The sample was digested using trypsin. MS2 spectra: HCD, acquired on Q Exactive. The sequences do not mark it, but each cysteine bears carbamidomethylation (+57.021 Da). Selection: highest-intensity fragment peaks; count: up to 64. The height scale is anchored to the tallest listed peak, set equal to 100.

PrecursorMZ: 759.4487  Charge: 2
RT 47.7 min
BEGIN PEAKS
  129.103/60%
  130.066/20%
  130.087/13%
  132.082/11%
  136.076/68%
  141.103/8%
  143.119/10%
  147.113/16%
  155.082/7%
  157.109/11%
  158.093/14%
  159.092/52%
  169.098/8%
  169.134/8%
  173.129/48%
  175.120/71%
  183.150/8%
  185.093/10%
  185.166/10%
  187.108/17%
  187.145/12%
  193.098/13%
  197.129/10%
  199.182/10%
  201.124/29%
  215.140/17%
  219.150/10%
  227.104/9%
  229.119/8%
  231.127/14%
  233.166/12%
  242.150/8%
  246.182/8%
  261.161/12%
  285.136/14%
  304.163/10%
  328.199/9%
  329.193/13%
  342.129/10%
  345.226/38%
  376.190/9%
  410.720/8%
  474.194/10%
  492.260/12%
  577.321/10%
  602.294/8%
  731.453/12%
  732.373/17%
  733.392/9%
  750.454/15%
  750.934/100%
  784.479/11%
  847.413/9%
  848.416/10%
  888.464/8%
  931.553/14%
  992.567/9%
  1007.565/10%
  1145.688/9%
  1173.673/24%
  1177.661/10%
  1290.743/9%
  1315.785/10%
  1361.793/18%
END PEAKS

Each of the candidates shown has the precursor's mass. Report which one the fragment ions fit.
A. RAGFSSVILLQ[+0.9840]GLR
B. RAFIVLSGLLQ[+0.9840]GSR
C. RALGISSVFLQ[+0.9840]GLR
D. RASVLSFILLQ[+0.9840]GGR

The answer is C.

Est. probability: 99%
Peak identities: y1-H2O at 157.109, y1-NH3 at 158.093, y1 at 175.120, int(ALG) at 242.150, y3-NH3 at 328.199, y3 at 345.226, prec-H2O 2+ at 750.454, prec-NH3 2+ at 750.934, b8 at 784.479, b9 at 931.553, y9 at 1007.565, b11 at 1173.673, y11 at 1177.661, y12 at 1290.743, y13 at 1361.793